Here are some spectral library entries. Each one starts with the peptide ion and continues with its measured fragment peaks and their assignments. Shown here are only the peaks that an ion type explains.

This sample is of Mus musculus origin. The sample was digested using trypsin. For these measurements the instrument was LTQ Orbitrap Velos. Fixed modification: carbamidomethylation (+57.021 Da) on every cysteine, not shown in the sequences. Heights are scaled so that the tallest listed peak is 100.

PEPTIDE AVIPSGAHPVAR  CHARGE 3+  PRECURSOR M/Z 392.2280
86.097	100	imm(L/I)
110.071	51	imm(H)
143.118	64	a2
158.091	10	y1-NH3
171.112	37	b2
175.119	38	y1
221.642	6	y4²⁺
229.130	6	y2-NH3
290.174	10	y5²⁺
313.150	7	internal PSGA
397.715	22	y8²⁺
425.251	11	y4-NH3
442.276	83	y4
446.244	12	y9²⁺
450.208	9	internal PSGAH
579.329	17	y5
707.386	16	y7
794.432	29	y8
ID confidence: 99%

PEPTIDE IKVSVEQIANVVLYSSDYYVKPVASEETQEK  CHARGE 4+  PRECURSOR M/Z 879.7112
242.186	8	b2
268.163	8	internal PVA
276.155	11	y2
285.155	9	internal ANV
357.179	11	internal VEQ
366.131	11	internal SDY
387.191	11	y3-NH3
426.199	9	internal YYV
505.259	19	y4
623.322	8	y11²⁺
634.311	14	y5
763.347	6	y6
784.449	23	b7
850.379	15	y7
897.530	15	b8
921.411	19	y8
980.463	9	y17²⁺
1003.462	9	y9-NH3
1020.483	6	y9
1082.609	27	b10
1099.526	15	y10-H2O
1100.511	12	y10-NH3
1117.542	100	y10
1181.688	15	b11
1245.631	35	y11
1344.699	15	y12
1507.760	10	y13
ID confidence: 99%

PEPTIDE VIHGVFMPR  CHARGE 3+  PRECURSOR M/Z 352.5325
86.097	100	imm(L/I)
104.053	25	imm(M)
110.071	66	imm(H)
112.087	7	imm(R-NH3)
120.081	61	imm(F)
136.589	4	y2²⁺
158.092	17	y1-NH3
159.094	2	y1-NH3 13C
167.093	2	internal HG-CO
175.119	68	y1
195.086	18	internal HG
251.151	39	internal IH
254.162	4	y2-H2O
255.145	22	y2-NH3
272.171	69	y2
294.156	12	internal HGV
304.164	4	internal GVF
308.170	6	internal IHG
332.211	2	b3-H2O
350.220	10	b3
379.245	5	a4
403.213	14	y3
407.240	20	b4
422.216	6	y7²⁺
441.222	3	internal HGVF
478.315	6	a5
506.307	9	b5
550.281	9	y4
649.347	2	y5
653.371	2	b6
706.371	12	y6
ID confidence: 99%